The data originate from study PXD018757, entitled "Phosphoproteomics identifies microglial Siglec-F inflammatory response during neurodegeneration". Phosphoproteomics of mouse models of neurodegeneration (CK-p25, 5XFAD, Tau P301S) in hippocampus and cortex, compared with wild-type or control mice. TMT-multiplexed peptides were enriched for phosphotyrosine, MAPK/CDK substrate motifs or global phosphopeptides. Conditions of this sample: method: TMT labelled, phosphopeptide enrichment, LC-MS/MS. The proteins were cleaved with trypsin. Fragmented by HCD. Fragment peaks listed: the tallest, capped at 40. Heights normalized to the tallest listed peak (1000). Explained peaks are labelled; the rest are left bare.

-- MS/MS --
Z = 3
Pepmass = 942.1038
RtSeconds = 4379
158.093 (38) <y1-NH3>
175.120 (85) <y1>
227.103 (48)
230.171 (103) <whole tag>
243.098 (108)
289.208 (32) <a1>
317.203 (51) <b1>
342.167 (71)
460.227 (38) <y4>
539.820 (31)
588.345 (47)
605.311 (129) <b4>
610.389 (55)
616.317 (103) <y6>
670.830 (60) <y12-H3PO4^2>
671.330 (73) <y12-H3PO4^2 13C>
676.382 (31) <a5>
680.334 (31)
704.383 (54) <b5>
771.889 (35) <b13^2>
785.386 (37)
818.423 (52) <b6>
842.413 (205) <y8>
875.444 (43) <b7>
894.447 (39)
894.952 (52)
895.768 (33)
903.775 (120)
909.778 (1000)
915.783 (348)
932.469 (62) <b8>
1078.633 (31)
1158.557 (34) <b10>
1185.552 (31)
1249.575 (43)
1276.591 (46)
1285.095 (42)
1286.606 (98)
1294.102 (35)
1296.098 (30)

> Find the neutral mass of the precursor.
From (m/z − 1.00728) × 3 we get 2823.290 Da.

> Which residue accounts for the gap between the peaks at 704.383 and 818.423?
The match is asparagine (N): gap 114.040, residue mass 114.043.

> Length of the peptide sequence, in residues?
Its length is 24 residues.

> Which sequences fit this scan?
(tmt)-SSSNVNGGPELDRC(cam)LS(ph)PEGVNGNR, confident

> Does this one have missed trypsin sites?
The peptide has 1, after R13.

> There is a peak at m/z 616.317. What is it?
That's y6 at m/z 616.317, in other words the last 6 residues (GVNGNR), charge 1+.

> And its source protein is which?
Serine/threonine-protein kinase DCLK2 (Dclk2, Q6PGN3), residues 359 to 382.

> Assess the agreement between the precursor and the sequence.
Since the calculated m/z is 942.1009, the error works out to +3.0 ppm.